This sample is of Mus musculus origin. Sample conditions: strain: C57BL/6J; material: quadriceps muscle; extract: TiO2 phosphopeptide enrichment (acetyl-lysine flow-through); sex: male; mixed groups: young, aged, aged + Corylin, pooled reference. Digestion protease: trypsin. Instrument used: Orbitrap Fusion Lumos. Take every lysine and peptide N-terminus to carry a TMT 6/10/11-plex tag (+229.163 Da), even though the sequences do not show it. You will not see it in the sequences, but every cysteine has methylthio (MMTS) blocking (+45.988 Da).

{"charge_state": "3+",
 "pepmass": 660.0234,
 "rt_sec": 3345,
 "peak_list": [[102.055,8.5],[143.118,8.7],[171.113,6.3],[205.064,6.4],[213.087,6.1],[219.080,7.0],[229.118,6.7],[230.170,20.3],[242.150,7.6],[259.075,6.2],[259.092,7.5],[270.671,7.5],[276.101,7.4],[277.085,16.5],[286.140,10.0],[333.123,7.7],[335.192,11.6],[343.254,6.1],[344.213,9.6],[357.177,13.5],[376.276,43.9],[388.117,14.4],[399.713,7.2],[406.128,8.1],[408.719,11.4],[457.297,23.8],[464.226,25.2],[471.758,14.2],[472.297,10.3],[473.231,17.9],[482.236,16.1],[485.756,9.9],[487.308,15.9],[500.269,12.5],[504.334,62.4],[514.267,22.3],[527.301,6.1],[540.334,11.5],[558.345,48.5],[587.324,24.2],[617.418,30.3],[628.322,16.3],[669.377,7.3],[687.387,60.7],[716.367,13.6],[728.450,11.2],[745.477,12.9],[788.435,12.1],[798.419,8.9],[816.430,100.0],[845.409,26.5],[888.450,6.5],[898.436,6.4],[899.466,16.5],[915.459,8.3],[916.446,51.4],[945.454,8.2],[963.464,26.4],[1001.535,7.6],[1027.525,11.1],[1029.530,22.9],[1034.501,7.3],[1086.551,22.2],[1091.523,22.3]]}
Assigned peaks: 376.276 (y1+ +K); 504.334 (y2+ +Q); 617.418 (y3+ +L); 745.477 (y4+ +Q); 343.254 (b1+ +I); 472.297 (b2+ +E); 587.324 (b3+ +D); 716.367 (b4+ +E); 845.409 (b5+ +Q(+0.98)); 916.446 (b6+ +A); 1029.530 (b7+ +L); 1086.551 (b8+ +G); 487.308 (y2-NH3+); 728.450 (y4-NH3+); 898.436 (b6-H2O+); 888.450 (a6+); 1001.535 (a7+); 242.150 (int. ALG); 333.123 (int. GM(+15.99)Q); 102.055 (imm(E)); 230.170 (tag ion)
Best hit: IEDEQ(+0.98)ALGM(+15.99)QLQK (99%)
Chemical formula: C79[13C]8H146N18[15N]2O29S; Precursor error: -0.5 ppm; Cleavages seen: 12 of 12; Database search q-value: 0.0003; Neutral mass: 1977.048 Da